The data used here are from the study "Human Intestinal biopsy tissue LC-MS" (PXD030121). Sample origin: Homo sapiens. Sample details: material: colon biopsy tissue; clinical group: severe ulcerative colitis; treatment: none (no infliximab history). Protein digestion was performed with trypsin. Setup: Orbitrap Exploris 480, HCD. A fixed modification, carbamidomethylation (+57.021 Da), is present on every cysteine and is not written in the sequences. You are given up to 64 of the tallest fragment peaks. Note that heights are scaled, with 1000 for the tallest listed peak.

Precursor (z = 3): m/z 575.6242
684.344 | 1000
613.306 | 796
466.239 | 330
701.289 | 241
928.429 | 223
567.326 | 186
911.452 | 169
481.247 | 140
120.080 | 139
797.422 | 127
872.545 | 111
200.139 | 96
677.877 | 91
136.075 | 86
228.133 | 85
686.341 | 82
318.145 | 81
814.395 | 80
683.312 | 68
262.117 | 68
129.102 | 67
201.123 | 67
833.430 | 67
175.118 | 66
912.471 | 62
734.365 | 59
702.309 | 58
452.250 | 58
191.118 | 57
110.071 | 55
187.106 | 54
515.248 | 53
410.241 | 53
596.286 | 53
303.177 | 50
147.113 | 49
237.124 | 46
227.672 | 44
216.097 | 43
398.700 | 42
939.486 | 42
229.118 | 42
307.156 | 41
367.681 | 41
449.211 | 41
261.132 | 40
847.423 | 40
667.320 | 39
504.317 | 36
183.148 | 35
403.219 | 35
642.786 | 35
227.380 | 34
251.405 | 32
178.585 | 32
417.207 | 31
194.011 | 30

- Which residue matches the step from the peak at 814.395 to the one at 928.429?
  A residue mass of 114.043, that of asparagine (N), matches the observed gap of 114.034.

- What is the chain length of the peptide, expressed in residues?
  It has 15 residues.

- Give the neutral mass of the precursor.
  The expression (m/z − 1.00728) × 3 evaluates to 1723.851 Da.

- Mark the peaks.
  175.118: y1 +R | 303.177: y2 +Q | 466.239: y3 +Y | 613.306: y4 +F | 307.156: y4^2+ | 684.344: y5 +A | 797.422: y6 +I | 201.123: b2 +IS | 515.248: b5 +QGE | 814.395: b8 +ADI | 928.429: b9 +N | 449.211: y3-NH3 | 596.286: y4-NH3 | 667.320: y5-NH3 | 683.312: b7-H2O | 200.139: internal IN-CO | 216.097: internal SQ | 228.133: internal IN | 229.118: internal DI | 120.080: F immonium | 136.075: Y immonium

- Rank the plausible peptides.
  ISQGEADINIAFYQR (confidence 0.99)

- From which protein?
  Neutrophil collagenase (MMP8, P22894), residues 151 to 165.

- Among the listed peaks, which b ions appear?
  b2, b5, b8 and b9.